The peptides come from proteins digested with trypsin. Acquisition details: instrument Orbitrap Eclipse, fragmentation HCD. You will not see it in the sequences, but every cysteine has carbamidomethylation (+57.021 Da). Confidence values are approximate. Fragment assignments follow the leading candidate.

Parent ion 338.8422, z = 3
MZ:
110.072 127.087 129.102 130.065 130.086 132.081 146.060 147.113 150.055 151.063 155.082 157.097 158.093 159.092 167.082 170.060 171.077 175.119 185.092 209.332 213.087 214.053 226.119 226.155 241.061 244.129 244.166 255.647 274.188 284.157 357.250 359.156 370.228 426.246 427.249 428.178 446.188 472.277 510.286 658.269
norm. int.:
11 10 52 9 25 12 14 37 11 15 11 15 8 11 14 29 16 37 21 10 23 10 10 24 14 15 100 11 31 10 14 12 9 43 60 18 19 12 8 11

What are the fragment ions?
147.113 is y1 | 244.166 is y2 | 357.250 is y3 | 472.277 is y4 | 244.129 is b2 | 359.156 is b3 | 446.188 is b4 | 658.269 is b6 | 129.102 is y1-18 | 130.086 is y1-17 | 226.155 is y2-18 | 226.119 is b2-18 | 171.077 is b3-18^2 | 428.178 is b4-18

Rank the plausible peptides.
KDDSPDLPK (secure, 99%)

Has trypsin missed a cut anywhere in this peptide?
Cleavage was missed after K1, for a total of 1.

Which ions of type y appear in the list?
y1, y2, y3 and y4.